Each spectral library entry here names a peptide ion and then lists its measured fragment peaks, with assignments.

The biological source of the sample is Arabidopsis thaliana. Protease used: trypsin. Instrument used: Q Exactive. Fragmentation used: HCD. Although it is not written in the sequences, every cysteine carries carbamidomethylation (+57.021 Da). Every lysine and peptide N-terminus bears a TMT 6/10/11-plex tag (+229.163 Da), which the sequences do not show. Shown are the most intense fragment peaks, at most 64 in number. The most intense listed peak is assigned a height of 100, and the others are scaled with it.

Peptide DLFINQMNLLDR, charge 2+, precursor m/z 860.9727
158.093	8	y1-NH3+
173.446	4	?
175.119	100	y1+
188.159	6	?
228.134	5	internal-IN
230.170	37	whole tag
243.109	9	internal-NQ
246.058	6	?
273.118	9	y2-NH3+
273.212	13	?
290.146	8	y2+
331.218	7	?
345.196	84	b1+
359.212	33	?
359.719	5	?
386.204	6	y3-NH3+
403.230	5	y3+
430.285	21	a2+
444.303	9	?
458.280	48	b2+
459.290	6	?
472.299	19	?
480.771	12	?
516.314	8	y4+
550.281	5	y9-NH3++
572.326	8	?
577.353	18	a3+
601.277	5	?
604.350	5	?
605.349	84	b3+
613.328	6	y5-NH3+
630.358	11	y5+
659.851	6	?
682.434	8	?
690.437	10	a4+
718.433	52	b4+
761.397	11	y6+
791.438	10	?
832.477	29	b5+
838.477	5	?
849.504	7	?
851.962	17	p-H2O++
852.458	44	p-NH3++
879.418	4	?
889.456	14	y7+
930.525	4	?
932.542	6	a6+
942.494	4	?
943.512	4	b6-NH3+
960.533	41	b6+
986.472	9	y8-NH3+
1003.498	40	y8+
1039.530	6	?
1091.571	16	b7+
1116.578	33	y9+
1205.620	18	b8+
1249.667	31	?
1263.653	35	y10+
1318.708	8	b9+
1376.735	35	y11+
1491.763	11	?
1546.802	14	b11+
1562.810	19	?
1563.800	47	?
Certainty: probable, 90%

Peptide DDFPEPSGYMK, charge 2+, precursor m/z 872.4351
136.075	6	immonium Y
138.053	6	?
173.451	14	?
175.118	8	?
188.158	7	?
204.085	8	?
230.170	70	whole tag
248.180	13	?
279.136	5	?
316.216	7	?
344.213	15	?
345.195	9	b1+
376.276	41	y1+
398.257	7	?
460.223	45	b2+
463.286	9	?
489.357	9	?
491.283	38	?
507.317	5	y2+
560.399	8	?
562.356	8	?
579.298	7	a3+
590.347	29	?
607.288	19	b3+
620.862	6	?
694.366	12	?
702.406	7	?
727.397	6	y4+
805.395	9	a5+
831.445	8	?
833.389	13	b5+
835.411	6	?
837.454	10	?
837.786	7	?
838.119	8	?
863.450	6	?
863.969	13	?
864.479	33	?
904.453	5	?
905.470	7	?
911.491	37	y6+
1015.518	5	?
1020.524	9	?
1030.559	8	?
1031.545	5	?
1058.569	6	?
1137.589	19	y8+
1154.619	6	?
1155.631	100	?
1168.603	5	?
1228.645	5	?
1229.619	7	?
1242.639	6	?
1254.699	18	?
1284.659	10	y9+
1341.710	11	?
1369.712	9	?
1387.731	10	?
1401.771	21	?
1402.805	5	?
1515.805	13	?
1585.786	6	?
1586.841	36	?
1587.847	57	?
Certainty: confident, 99%

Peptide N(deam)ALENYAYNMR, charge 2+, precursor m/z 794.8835
136.075	22	immonium Y
138.283	2	?
158.092	4	y1-NH3+
173.149	2	?
175.119	17	y1+
176.159	2	?
188.159	4	?
190.053	4	?
230.170	29	whole tag
248.180	28	?
273.212	18	?
278.113	4	internal-NY
289.132	5	y2-NH3+
306.159	4	y2+
344.193	5	?
345.196	100	b1+
349.149	3	internal-NYA
376.275	5	?
386.148	3	?
403.175	6	y3-NH3+
416.234	10	b2+
420.201	3	y3+
447.312	3	?
468.235	4	?
503.758	2	?
516.174	5	?
529.318	7	b3+
549.212	2	?
566.235	3	y4-NH3+
583.262	3	y4+
630.361	2	a4+
654.303	4	y5+
658.360	11	b4+
677.402	6	?
741.915	6	?
772.403	26	b5+
785.879	4	p-H2O++
786.376	9	p-NH3++
791.449	5	?
817.359	5	y6+
826.966	7	?
876.501	5	?
907.472	5	a6+
914.375	3	y7-NH3+
918.553	5	?
931.406	13	y7+
935.467	10	b6+
978.514	2	a7+
1006.504	17	b7+
1060.455	6	y8+
1061.445	3	?
1090.592	2	?
1169.572	5	b8+
1173.536	6	y9+
1227.553	3	y10-NH3+
1244.572	71	y10+
1270.550	3	?
1283.602	3	b9+
1313.591	5	?
1342.574	3	?
1359.604	6	?
1430.638	2	?
1431.635	7	?
1434.644	4	?
Certainty: confident, 99%